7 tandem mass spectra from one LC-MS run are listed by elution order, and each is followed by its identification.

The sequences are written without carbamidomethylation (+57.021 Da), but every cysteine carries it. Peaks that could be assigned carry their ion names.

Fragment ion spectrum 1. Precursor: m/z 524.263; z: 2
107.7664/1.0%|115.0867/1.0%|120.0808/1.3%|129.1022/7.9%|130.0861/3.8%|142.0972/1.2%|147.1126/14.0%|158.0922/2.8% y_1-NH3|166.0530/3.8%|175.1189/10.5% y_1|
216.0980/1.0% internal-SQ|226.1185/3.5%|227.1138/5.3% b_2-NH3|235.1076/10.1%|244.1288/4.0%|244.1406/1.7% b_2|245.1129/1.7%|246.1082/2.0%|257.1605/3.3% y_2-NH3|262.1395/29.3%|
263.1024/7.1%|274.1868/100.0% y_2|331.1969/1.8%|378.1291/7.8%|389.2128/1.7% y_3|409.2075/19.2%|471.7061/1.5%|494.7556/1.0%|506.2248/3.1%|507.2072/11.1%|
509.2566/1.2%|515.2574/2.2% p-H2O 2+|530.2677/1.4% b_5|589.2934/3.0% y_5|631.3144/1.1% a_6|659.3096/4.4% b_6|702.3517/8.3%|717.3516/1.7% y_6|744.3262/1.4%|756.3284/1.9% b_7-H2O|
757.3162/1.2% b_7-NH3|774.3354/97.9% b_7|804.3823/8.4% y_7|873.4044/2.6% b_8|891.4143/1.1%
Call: SRSQAEDVR
Est. probability: 0.99
Runners-up: none close
Share of listed intensity explained: 63%; Organism: Homo sapiens; Precursor neutral mass: 1046.511 Da; Termini: one end was not made by the enzyme; Stretches of unproven order: S1-R2

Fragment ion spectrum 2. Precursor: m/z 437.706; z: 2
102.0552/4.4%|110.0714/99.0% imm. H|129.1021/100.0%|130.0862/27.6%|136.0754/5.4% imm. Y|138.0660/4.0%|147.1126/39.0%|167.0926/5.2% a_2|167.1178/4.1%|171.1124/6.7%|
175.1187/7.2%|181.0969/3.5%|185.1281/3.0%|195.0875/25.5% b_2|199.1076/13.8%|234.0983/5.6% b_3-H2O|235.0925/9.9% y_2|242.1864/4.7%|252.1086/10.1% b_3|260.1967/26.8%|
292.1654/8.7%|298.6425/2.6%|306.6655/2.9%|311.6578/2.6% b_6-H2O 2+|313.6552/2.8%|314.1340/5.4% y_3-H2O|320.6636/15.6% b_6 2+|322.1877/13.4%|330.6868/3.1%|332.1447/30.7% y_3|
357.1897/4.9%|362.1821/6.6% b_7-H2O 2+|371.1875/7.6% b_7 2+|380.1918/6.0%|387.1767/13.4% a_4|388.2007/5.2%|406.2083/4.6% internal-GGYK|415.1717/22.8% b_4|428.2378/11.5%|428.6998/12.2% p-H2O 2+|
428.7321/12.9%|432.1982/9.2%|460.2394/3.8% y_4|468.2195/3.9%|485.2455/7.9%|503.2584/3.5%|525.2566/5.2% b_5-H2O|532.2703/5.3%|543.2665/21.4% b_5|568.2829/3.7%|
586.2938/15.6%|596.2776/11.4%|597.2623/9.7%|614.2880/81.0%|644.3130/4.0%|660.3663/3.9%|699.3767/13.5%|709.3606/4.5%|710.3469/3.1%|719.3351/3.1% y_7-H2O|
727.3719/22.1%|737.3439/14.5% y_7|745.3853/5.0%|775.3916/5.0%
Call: HGGYKPTD
Est. probability: 0.99
Runners-up: none close
Share of listed intensity explained: 38%; Organism: Homo sapiens; Precursor neutral mass: 873.397 Da; Termini: one end was not made by the enzyme; Stretches of unproven order: none

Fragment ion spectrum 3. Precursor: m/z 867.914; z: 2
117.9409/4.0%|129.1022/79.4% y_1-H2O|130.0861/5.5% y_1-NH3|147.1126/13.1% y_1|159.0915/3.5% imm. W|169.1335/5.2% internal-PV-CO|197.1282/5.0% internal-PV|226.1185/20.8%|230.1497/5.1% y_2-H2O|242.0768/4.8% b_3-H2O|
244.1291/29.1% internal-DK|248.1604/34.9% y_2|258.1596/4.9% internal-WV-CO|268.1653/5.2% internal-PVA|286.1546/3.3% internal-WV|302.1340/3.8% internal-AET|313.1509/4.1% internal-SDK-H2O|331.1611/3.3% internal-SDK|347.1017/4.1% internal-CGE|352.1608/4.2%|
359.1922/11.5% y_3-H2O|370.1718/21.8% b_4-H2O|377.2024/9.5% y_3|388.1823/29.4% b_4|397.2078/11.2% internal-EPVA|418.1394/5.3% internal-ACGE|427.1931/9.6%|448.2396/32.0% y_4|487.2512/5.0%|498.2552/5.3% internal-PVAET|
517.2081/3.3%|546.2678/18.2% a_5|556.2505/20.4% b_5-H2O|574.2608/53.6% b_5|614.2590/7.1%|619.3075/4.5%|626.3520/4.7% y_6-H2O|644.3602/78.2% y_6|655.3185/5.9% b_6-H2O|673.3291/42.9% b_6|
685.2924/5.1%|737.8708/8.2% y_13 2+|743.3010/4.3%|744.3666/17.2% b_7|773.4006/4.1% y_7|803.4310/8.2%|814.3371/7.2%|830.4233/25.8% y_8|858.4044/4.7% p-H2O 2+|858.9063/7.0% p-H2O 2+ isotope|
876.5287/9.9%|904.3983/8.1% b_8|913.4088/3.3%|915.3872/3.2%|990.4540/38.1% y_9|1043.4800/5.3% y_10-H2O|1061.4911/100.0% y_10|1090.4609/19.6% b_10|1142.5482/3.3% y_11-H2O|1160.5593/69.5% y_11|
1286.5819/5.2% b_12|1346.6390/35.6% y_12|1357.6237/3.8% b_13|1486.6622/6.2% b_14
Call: GSDKWVACGEPVAETK picked at isotope +1
Est. probability: 0.99
Runners-up: none close
Share of listed intensity explained: 90%; Organism: Homo sapiens; Precursor neutral mass: 1733.813 Da (M+1 peak); Stretches of unproven order: G1-D3, P11-V12

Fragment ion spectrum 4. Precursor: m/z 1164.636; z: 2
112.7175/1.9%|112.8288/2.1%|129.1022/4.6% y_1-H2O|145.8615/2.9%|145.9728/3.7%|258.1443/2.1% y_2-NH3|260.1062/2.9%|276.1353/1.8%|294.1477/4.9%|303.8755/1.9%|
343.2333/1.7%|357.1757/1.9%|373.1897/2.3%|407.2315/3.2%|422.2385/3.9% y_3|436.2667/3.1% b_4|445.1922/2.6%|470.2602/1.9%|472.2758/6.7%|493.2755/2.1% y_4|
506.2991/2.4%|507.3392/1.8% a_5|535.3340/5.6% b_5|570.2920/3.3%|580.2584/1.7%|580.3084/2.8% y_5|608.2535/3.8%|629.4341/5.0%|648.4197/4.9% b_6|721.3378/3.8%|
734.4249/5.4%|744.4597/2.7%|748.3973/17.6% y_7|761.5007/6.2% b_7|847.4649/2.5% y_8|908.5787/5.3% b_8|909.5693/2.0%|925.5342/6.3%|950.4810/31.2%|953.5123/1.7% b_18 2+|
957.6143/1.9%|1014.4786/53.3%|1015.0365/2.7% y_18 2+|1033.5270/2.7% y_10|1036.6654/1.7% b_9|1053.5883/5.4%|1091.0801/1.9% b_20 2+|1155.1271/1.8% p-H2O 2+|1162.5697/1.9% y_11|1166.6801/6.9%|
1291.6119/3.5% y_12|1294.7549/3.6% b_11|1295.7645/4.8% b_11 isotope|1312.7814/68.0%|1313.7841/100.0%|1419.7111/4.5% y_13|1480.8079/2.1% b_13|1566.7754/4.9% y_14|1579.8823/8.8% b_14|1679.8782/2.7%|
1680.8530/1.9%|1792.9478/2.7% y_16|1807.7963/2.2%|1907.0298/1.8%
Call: GKLHVLLFKEEGEVPASAFQK picked at isotope +1
Est. probability: 0.90
Runners-up: none close
Share of listed intensity explained: 24%; Organism: Homo sapiens; Precursor neutral mass: 2327.257 Da (M+1 peak); Stretches of unproven order: G1-L3, G12-E13, P15-A16, F19-Q20

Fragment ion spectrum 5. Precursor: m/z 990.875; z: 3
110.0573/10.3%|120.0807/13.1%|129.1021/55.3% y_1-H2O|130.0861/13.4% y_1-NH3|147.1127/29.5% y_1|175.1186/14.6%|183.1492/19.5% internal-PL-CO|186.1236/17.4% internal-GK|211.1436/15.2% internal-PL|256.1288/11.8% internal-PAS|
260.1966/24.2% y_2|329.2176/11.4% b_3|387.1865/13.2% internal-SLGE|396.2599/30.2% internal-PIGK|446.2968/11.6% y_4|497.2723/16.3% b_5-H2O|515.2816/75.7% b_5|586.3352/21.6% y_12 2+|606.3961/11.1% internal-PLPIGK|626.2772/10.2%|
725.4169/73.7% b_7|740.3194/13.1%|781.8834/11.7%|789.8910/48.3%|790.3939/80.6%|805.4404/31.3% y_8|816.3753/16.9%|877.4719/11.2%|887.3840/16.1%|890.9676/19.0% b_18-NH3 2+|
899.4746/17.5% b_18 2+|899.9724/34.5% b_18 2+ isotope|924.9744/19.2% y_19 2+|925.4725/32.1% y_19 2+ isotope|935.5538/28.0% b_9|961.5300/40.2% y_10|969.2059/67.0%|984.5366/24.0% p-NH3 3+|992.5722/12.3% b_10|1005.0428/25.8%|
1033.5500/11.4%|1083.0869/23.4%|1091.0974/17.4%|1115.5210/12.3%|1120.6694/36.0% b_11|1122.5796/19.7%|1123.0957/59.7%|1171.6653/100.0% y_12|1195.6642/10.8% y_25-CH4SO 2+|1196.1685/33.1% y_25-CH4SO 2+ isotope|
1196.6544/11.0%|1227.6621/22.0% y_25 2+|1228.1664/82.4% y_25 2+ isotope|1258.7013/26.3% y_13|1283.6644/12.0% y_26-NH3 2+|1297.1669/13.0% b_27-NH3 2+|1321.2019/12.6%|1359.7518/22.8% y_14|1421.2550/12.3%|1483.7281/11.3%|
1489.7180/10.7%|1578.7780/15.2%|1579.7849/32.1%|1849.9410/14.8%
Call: KSLGEPLPIGKPASSM[Oxidation]TSPLGVNSSASVIK picked at isotope +2
Est. probability: 0.85
Runners-up: none of these (confidence 0.15)
Share of listed intensity explained: 64%; Organism: Homo sapiens; Precursor neutral mass: 2969.603 Da (M+2 peak); Stretches of unproven order: K1-L3, G4-E5, P6-L7, P8-I9, P12-M16, P19-L20, G21-V22, N23-A26, S27-V28

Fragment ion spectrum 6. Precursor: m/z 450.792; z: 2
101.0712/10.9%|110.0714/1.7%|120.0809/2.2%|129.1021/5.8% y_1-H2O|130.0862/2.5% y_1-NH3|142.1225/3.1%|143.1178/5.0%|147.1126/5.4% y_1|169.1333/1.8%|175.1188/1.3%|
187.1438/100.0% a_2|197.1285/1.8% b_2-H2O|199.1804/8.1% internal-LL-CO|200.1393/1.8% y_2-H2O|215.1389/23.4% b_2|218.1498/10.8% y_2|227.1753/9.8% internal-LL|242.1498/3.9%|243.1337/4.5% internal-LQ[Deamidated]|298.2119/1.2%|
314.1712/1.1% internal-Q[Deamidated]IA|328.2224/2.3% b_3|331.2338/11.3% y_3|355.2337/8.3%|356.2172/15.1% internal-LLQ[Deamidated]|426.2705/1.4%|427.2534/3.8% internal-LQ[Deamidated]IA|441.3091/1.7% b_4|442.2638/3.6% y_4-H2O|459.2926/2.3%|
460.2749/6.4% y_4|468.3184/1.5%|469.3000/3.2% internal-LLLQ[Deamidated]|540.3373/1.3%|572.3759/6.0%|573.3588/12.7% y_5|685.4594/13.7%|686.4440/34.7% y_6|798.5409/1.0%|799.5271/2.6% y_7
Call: TLLLQ[Deamidated]IAK
Est. probability: 0.99
Runners-up: none close
Share of listed intensity explained: 80%; Organism: Homo sapiens; Precursor neutral mass: 899.569 Da; Stretches of unproven order: none

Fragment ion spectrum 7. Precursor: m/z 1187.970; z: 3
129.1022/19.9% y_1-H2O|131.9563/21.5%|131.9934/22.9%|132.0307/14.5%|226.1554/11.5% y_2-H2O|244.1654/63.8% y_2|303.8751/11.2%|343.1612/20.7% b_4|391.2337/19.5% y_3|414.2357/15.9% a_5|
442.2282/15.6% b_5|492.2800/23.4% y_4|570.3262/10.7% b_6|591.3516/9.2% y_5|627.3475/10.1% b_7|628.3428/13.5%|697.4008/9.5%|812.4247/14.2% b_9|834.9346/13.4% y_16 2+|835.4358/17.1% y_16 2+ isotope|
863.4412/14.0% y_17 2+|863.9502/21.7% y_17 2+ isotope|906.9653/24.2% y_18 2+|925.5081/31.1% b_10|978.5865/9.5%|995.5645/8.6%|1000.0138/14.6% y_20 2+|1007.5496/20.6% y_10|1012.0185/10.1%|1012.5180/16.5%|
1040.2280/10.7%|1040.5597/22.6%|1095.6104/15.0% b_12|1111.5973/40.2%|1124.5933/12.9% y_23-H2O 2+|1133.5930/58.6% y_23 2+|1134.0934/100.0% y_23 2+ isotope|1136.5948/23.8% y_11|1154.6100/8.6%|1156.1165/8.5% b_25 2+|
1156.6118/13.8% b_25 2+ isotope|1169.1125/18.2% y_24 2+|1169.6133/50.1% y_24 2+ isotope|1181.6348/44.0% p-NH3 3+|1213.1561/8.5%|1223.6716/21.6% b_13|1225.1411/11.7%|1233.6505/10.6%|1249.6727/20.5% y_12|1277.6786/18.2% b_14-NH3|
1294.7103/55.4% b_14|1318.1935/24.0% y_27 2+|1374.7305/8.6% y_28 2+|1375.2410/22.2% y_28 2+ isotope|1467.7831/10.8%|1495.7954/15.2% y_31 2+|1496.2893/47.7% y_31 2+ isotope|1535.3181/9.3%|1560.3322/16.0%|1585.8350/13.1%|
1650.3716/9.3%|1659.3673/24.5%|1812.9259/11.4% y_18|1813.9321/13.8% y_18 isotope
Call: VEGGVKGGQIGLQAPGLSVSGPQGHLESGSGKVTFPK picked at isotope +2
Est. probability: 0.99
Runners-up: none close
Share of listed intensity explained: 75%; Organism: Homo sapiens; Precursor neutral mass: 3560.888 Da (M+2 peak); Stretches of unproven order: V1-G4, G8-Q9, G11-L12, P15-L17, S18-V19, P22-H25, S28-K32, P36-K37

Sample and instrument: Sampled organism(s): Homo sapiens. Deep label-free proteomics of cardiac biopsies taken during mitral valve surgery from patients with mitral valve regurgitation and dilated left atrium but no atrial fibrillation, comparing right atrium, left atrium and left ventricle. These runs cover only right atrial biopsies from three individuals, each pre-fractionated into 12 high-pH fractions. Sample details: material: right atrium biopsy; clinical group: mitral valve regurgitation; fraction: 5. The proteins were cleaved with trypsin. Mass spectrometer: Q Exactive. Fragmentation method: HCD.